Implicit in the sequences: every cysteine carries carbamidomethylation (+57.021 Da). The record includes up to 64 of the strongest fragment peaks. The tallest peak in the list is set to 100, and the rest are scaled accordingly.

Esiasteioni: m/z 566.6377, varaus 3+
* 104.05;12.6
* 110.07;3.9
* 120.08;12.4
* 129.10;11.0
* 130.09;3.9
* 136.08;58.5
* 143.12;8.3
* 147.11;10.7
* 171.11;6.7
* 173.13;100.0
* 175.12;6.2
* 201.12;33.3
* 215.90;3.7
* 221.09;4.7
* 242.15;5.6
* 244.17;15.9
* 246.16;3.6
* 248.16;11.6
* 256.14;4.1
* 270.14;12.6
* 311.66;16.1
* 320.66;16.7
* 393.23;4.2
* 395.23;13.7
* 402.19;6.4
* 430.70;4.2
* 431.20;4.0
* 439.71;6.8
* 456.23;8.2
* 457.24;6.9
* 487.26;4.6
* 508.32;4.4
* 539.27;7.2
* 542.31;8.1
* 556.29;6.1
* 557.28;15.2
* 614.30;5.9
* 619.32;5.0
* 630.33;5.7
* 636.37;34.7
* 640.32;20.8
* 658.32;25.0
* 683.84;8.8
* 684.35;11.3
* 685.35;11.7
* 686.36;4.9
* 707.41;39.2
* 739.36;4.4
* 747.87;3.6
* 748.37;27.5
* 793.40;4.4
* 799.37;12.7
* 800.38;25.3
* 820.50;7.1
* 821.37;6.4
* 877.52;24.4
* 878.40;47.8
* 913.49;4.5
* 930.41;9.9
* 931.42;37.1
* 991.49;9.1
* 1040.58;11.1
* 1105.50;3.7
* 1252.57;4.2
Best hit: RANNTTYGLAAGLFTK [99%]
Modified residues: none
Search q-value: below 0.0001
Species: Mus musculus
Assignments:
147.11	y1
248.16	y2
395.23	y3
508.32	y4
636.37	y6
707.41	y7
820.50	y8
877.52	y9
1040.58	y10
456.23	b4
557.28	b5
658.32	b6
439.71	b8^2
991.49	b9
129.10	y1-18
130.09	y1-17
539.27	b5-18
270.14	b5-18^2
640.32	b6-18
320.66	b6-18^2
402.19	b7-18^2
430.70	b8-18^2
431.20	b8-17^2
630.33	a6
143.12	internal GL-28
171.11	internal GL
221.09	internal YG
242.15	internal GLA
120.08	immonium F
136.08	immonium Y
Likely co-fragmented peptide: SLMDQYFAR, charge 2, m/z 565.77; its peaks: y1 175.12, b2 201.12, y2 246.16, y3 393.23, y4 556.29, y5 684.35, y6 799.37, y7 930.41

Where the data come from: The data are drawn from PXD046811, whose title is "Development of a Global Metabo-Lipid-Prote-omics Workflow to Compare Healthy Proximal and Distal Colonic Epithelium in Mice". The origin of the sample is Mus musculus. Experimental condition: genotype: wild type; health: healthy. The digest was prepared with trypsin. Spectra were recorded on Q Exactive HF-X using HCD fragmentation.